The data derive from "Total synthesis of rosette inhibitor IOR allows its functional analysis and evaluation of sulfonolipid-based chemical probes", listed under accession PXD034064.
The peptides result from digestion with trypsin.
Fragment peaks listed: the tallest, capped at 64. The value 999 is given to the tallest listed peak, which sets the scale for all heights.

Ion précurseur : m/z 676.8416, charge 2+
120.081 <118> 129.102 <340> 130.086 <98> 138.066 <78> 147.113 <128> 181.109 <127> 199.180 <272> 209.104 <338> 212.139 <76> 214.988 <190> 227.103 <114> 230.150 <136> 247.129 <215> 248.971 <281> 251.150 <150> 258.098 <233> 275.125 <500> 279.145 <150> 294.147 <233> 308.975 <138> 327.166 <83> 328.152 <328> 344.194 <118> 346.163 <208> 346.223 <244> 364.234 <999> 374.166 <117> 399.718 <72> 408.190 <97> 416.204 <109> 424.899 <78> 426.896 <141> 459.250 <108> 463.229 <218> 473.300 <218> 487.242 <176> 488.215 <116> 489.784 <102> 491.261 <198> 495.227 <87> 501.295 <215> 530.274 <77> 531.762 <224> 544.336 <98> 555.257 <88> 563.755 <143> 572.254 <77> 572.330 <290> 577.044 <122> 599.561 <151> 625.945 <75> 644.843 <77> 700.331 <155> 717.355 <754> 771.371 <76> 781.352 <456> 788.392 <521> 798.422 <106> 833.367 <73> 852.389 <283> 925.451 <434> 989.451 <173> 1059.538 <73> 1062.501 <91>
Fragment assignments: 364.234 is b3+ | 717.355 is y6-CH4SO+ | 788.392 is y7-CH4SO+ | 781.352 is y6+ | 925.451 is y8-CH4SO+ | 129.102 is y1-H2O+ | 572.330 is b5+ | 852.389 is y7+ | 199.180 is a2+ | 346.223 is b3-H2O+ | 294.147 is y2+ | 531.762 is y9-CH4SO++ | 463.229 is y8-CH4SO++ | 473.300 is a4+ | 501.295 is b4+ | 346.163 is internal-HHA | 491.261 is y4-CH4SO+ | 989.451 is y8+ | 563.755 is y9++ | 230.150 is y2-CH4SO+ | 147.113 is y1+ | 344.194 is y3-CH4SO+ | 120.081 is Imm-F | 488.215 is internal-PEFN | 798.422 is b7+ | 544.336 is a5+ | 130.086 is y1-NH3+ | 408.190 is y3+ | 555.257 is y4+ | 495.227 is y8++ | 644.843 is precursor-CH4SO++ | 530.274 is b9++ | 1059.538 is b9+ | 399.718 is b7++
Candidate: IIHHAPEFNM[+15.9949]K
Confidence: 99%
Mods: oxidation on M10
Molecular formula: C61H93N17O16S
Calculated monoisotopic mass: 1351.6707 Da
Precursor error: -1.5 ppm
Bonds covered: 8 of 10
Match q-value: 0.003
Cleavage: one end was not made by the enzyme
Order not fixed by the main ion series: P6-E7